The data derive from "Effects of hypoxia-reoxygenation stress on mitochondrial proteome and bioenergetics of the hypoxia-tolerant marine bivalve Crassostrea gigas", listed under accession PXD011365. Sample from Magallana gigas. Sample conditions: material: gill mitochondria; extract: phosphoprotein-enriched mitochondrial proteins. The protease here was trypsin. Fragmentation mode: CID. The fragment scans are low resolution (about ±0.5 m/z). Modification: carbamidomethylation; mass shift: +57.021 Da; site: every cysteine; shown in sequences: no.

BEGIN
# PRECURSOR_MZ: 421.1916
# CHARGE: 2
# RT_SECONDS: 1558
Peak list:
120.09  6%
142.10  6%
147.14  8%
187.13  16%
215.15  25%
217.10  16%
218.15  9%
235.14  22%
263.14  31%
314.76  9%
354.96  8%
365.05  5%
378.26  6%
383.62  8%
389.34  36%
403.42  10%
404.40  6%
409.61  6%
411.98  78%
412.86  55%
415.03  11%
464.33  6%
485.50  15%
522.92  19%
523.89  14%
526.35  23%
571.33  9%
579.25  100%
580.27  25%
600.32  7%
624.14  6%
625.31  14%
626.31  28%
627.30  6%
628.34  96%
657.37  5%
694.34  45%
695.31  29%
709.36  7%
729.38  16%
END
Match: FDDM[Oxidation]VAK
Confidence in the match: secure
Next best: none close
Modifications: oxidation on M4
Mass error: -0.1 ppm
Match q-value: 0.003
Residues the ladder does not order: M4-V5
Peaks accounted for:
- 147.14: y1
- 218.15: y2
- 464.33: y4
- 579.25: y5
- 694.34: y6
- 263.14: b2
- 378.26: b3
- 624.14: b5
- 695.31: b6
- 235.14: a2
- 411.98: prec-H2O^2+
- 580.27: y5 isotope